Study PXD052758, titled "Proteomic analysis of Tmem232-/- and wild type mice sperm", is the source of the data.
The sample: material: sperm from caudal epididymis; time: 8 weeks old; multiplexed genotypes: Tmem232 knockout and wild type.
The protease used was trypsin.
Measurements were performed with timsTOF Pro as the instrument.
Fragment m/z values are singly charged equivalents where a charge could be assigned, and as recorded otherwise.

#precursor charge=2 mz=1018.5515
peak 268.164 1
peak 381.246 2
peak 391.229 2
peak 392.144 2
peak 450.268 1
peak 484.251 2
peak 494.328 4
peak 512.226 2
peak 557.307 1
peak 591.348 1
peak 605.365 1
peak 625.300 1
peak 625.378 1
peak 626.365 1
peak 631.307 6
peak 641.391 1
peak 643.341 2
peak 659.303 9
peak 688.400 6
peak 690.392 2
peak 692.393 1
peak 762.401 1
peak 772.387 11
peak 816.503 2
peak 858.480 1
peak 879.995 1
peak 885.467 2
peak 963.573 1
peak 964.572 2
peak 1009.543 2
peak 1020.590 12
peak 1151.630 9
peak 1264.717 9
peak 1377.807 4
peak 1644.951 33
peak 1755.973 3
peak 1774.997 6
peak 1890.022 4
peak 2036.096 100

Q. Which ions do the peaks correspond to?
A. p 2036.096 | y15 1644.951 | y9 1020.590 | b7 772.387 | y10 1151.630 | y11 1264.717 | b6 659.303 | y6 688.400 | a6 631.307 | y12 1377.807 | b17 1890.022 | y16-H2O 1755.973 | b3 392.144 | y7 816.503 | b8 885.467 | p-H2O++ 1009.543 | internal-PGLILM 625.378 | y5 591.348 | y8 963.573 | internal-PGL 268.164

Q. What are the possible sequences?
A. FDEPGLILMGFKPTVMLK
Certainty: almost certain, 99%

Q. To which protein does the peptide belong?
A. X-ray repair cross-complementing protein 6 (Xrcc6, P23475), residues 338 to 355.

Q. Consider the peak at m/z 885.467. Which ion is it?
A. Peak at m/z 885.467, assigned b8: the first 8 residues (FDEPGLIL), charge 1+.

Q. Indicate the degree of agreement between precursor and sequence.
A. The theoretical value, m/z 1018.5516, yields a relative error of -0.1 ppm.